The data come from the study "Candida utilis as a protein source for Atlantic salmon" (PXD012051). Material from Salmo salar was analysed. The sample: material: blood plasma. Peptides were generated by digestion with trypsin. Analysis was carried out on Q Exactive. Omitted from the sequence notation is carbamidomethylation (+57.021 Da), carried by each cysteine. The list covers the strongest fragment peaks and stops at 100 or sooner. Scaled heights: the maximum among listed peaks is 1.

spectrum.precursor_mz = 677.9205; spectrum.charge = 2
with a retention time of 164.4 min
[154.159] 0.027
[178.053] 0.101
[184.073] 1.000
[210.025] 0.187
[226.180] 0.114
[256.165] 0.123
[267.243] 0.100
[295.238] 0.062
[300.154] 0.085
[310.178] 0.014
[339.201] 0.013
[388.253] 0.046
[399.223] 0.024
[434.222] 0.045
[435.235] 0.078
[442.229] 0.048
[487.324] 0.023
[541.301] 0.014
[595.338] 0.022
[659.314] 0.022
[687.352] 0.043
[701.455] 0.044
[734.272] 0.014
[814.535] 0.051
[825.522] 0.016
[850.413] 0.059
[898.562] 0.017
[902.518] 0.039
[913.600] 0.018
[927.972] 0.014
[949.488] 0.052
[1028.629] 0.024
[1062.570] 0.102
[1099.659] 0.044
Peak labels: 256.165 is b2, 814.535 is y8, 442.229 is b4, 388.253 is y4, 701.455 is y7, 1099.659 is y11, 1028.629 is y10, 487.324 is y5, 913.600 is y9, 541.301 is b5
Possible sequences:
  [Carbamyl]-VLADVLTIVVAAK 85%
Modifications: carbamylation on the N-terminus
Explained intensity: 16%
Order not shown by the fragments: V1-L2, T7-I8, V10-K13